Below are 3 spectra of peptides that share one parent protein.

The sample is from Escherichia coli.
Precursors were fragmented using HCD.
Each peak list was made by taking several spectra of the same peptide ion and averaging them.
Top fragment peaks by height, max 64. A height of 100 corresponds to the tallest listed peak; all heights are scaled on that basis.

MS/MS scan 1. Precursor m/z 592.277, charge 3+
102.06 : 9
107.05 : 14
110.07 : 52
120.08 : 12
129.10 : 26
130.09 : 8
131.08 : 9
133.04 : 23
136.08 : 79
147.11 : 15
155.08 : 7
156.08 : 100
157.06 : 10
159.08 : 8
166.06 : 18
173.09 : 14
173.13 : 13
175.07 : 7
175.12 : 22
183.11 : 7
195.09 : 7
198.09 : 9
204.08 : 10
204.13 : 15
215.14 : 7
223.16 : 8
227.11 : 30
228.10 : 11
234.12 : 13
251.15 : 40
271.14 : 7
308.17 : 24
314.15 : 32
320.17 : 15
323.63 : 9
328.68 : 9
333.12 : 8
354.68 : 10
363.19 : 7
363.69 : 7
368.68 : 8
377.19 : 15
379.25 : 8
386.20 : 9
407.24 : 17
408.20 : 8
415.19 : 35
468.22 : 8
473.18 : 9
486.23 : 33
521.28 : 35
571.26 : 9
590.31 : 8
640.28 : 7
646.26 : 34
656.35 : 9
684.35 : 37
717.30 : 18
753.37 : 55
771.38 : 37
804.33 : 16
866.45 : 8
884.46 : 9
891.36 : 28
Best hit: IHGVNYSISSAC(cam)ATSAH (confidence 99%)
Ions assigned: 156.08 is y1+, 136.08 is immonium Y, 753.37 is b7-H2O+, 110.07 is immonium H, 251.15 is b2+, 684.35 is b6+, 771.38 is b7+, 415.19 is y4+, 521.28 is b5+, 646.26 is y6+, 486.23 is y5+, 314.15 is y3+, 227.11 is y2+, 891.36 is y9+, 308.17 is b3+, 133.04 is immonium C(cam), 717.30 is y7+, 407.24 is b4+, 804.33 is y8+, 377.19 is b7-H2O++, 173.09 is internal-AT, 157.06 is internal-SS-H2O, 131.08 is internal-SA-CO, 323.63 is y6++, 656.35 is a6+, 884.46 is b8+, 386.20 is b7++, 379.25 is a4+, 408.20 is internal-HGVN, 866.45 is b8-H2O+, 159.08 is internal-SA, 468.22 is y5-H2O+, 223.16 is a2+, 333.12 is internal-C(cam)AT, 271.14 is internal-GVN, 195.09 is internal-HG, 155.08 is internal-AT-H2O, 175.07 is internal-SS

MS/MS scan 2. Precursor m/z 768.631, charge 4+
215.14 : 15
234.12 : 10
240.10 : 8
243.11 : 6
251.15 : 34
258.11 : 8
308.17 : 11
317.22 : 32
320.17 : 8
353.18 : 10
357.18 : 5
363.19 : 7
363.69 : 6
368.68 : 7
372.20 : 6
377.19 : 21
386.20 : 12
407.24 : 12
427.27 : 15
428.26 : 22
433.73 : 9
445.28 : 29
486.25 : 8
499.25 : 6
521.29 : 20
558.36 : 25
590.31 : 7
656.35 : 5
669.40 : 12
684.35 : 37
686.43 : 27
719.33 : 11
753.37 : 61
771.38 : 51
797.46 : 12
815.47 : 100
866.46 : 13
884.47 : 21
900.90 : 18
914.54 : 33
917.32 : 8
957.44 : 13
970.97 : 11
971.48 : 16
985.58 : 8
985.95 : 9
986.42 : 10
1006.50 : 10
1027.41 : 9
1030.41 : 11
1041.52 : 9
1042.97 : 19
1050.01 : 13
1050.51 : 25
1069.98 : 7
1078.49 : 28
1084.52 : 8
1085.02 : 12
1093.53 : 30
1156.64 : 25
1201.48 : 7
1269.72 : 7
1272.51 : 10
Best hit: IHGVNYSISSACATSAHCIGNAVEQIQLGK (confidence 99%)
Ions assigned: 815.47 is y7+, 753.37 is b7-H2O+, 771.38 is b7+, 684.35 is b6+, 251.15 is b2+, 914.54 is y8+, 317.22 is y3+, 445.28 is y4+, 686.43 is y6+, 558.36 is y5+, 1156.64 is y11+, 428.26 is y4-NH3+, 377.19 is b7-H2O++, 884.47 is b8+, 521.29 is b5+, 427.27 is y4-H2O+, 866.46 is b8-H2O+, 797.46 is y7-H2O+, 386.20 is b7++, 407.24 is b4+, 669.40 is y6-NH3+, 308.17 is b3+, 433.73 is b8-H2O++, 985.58 is y9+, 486.25 is b9++, 240.10 is internal-EQ-H2O, 258.11 is internal-EQ, 590.31 is y17+++, 1269.72 is y12+, 243.11 is internal-GNA, 499.25 is internal-EQIQ, 656.35 is a6+, 357.18 is internal-VEQ

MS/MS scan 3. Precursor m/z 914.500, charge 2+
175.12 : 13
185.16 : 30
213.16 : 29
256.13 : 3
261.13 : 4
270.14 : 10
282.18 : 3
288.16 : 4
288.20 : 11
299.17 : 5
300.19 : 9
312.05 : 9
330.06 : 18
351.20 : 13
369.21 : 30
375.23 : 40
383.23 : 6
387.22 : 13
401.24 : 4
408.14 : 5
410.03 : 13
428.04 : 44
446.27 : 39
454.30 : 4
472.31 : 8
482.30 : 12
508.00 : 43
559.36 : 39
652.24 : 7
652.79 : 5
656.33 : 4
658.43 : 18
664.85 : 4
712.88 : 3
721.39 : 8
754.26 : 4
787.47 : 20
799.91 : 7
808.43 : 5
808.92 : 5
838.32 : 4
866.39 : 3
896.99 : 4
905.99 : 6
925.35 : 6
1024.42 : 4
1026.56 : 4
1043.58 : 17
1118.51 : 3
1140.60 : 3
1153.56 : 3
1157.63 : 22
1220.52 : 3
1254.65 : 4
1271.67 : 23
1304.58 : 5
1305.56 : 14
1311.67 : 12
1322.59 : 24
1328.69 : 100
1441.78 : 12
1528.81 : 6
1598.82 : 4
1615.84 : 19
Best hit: IVSSIGNNQQEVLASLR (confidence 99%)
Ions assigned: 1328.69 is y12+, 375.23 is y3+, 559.36 is y5+, 446.27 is y4+, 185.16 is a2+, 369.21 is b4-H2O+, 213.16 is b2+, 1271.67 is y11+, 1157.63 is y10+, 787.47 is y7+, 1615.84 is y15+, 658.43 is y6+, 1043.58 is y9+, 175.12 is y1+, 387.22 is b4+, 1311.67 is y12-NH3+, 1441.78 is y13+, 482.30 is b5-H2O+, 288.20 is y2+, 270.14 is internal-SSI-H2O, 300.19 is b3+, 721.39 is y13++, 799.91 is y15-NH3++, 1528.81 is y14+, 905.99 is prec-NH3++, 808.92 is y15++ isotope, 808.43 is y15++, 1598.82 is y15-NH3+, 1026.56 is y9-NH3+, 288.16 is internal-SSI, 1254.65 is y11-NH3+, 664.85 is y12++, 1140.60 is y10-NH3+, 282.18 is b3-H2O+, 712.88 is y13-NH3++

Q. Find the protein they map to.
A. 3-oxoacyl-[acyl-carrier-protein] synthase 1 (fabB, P0A953).

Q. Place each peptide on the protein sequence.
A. IVSSIGNNQQEVLASLR (11-27), IHGVNYSISSACATSAH (152-168), IHGVNYSISSACATSAHCIGNAVEQIQLGK (152-181).

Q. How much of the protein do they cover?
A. Coverage 12% (47/406 residues).